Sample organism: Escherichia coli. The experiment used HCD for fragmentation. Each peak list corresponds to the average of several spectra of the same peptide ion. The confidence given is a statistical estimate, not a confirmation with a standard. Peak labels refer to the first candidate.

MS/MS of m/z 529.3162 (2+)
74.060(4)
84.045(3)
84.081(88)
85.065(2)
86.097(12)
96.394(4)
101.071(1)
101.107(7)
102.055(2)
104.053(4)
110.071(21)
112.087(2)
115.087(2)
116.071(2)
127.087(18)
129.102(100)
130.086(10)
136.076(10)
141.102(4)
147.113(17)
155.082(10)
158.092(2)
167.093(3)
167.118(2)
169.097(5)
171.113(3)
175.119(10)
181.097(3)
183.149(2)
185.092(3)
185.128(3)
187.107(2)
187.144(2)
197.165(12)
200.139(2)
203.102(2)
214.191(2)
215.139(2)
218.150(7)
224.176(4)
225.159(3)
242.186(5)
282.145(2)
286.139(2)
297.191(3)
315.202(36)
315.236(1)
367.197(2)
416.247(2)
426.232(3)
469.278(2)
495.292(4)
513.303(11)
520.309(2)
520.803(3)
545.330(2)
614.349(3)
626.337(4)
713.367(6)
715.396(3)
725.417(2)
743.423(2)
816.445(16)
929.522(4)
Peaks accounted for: 147.113 is y(1) +K, 218.150 is y(2) +A, 315.202 is y(3) +P, 416.247 is y(4) +T, 513.303 is y(5) +P, 614.349 is y(6) +T, 715.396 is y(7) +T, 816.445 is y(8) +T, 929.522 is y(9) +I, 242.186 is b(2) +KI, 545.330 is b(5) +TTT, 743.423 is b(7) +PT, 129.102 is y(1)-H2O, 130.086 is y(1)-NH3, 200.139 is y(2)-H2O, 297.191 is y(3)-H2O, 495.292 is y(5)-H2O, 224.176 is b(2)-H2O, 225.159 is b(2)-NH3, 725.417 is b(7)-H2O, 101.107 is a(1), 214.191 is a(2), 315.236 is a(3), 520.309 is p-H2O^2, 520.803 is p-NH3^2, 367.197 is internal PTPA, 74.060 is imm T, 84.081 is imm K-NH3, 86.097 is imm L/I
Interpretation: KITTTPTPAK (confidence 99%)
Chemical formula: C47H84N12O15
Monoisotopic mass: 1056.6179 Da
Backbone bonds with an ion: 9 of 9